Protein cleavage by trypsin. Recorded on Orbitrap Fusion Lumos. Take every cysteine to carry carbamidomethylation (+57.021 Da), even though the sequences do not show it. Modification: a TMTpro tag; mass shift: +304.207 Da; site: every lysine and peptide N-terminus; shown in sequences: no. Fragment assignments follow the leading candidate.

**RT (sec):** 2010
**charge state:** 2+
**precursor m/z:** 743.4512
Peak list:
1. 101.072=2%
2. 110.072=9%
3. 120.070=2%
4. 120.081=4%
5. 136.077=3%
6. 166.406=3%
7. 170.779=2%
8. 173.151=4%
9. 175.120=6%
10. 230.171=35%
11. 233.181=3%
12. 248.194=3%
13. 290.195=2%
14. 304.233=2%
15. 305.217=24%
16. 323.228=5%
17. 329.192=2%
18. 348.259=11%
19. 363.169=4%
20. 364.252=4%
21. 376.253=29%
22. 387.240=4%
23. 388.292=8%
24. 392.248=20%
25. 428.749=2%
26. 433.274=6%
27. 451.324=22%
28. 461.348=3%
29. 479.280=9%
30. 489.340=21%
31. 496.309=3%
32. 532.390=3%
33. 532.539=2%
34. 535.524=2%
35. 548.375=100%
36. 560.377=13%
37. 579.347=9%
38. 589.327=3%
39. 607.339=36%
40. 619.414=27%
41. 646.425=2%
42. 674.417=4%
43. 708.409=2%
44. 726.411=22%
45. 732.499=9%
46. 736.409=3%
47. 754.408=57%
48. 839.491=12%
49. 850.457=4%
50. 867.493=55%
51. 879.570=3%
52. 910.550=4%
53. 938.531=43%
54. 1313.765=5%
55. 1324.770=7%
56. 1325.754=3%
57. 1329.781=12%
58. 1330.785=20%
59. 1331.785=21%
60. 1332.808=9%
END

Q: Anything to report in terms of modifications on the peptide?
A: The answer is no.

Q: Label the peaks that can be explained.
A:
immonium Q 101.072
immonium F 120.081
tag ion 305.217
internal SQF 363.169
a1 364.252
b1 392.248
y1 451.324
b2 479.280
y2 548.375
a3 579.347
b3-H2O 589.327
b3 607.339
y3 619.414
a4 726.411
y4 732.499
b4 754.408
b5 867.493
y5 879.570
b6 938.531

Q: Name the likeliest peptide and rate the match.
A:
* SSQFLAPK (99%)

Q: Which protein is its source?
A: START domain-containing protein 10 (Stard10, Q9JMD3), residues 203 to 210.

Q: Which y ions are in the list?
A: y1, y2, y3, y4 and y5.

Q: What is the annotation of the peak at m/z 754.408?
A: You are looking at b4 at m/z 754.408, which corresponds to the first 4 residues (SSQF), charge 1+.